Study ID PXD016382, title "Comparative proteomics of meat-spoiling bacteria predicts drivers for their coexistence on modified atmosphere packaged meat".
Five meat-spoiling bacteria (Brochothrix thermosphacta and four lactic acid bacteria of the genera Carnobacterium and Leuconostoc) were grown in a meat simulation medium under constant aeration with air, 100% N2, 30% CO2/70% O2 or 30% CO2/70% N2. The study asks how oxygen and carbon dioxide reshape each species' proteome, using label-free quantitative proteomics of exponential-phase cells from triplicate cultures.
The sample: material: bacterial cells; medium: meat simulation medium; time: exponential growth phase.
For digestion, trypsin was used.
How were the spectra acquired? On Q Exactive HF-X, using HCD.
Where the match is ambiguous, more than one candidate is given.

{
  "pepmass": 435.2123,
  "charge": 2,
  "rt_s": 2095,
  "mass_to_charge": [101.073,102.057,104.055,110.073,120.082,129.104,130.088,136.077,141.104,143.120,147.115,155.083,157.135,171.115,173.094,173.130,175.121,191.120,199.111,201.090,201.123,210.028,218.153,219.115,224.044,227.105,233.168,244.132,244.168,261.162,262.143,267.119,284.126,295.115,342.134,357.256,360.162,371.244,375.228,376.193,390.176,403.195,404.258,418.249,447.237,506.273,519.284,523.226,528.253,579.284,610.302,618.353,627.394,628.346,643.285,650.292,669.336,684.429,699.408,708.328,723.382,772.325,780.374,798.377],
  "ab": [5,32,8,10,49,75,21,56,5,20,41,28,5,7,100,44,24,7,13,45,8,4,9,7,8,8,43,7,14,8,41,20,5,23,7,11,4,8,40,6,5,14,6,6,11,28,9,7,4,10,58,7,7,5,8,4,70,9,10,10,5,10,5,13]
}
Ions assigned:
102.057	imm E
104.055	imm M
129.104	y1-H2O+
130.088	y1-NH3+
136.077	imm Y
147.115	y1+
173.094	a2+
201.090	b2+
244.132	y2-H2O+
262.143	y2+
360.162	int(MLD)
375.228	y3+
506.273	y4+
523.226	int(YMLD)
669.336	y5+
780.374	y6-H2O+
798.377	y6+
Best candidate: AEYMLDK 99%
Share of listed intensity explained: 49% | Backbone bonds with an ion: 6 of 6 | Observed mass: 868.410 Da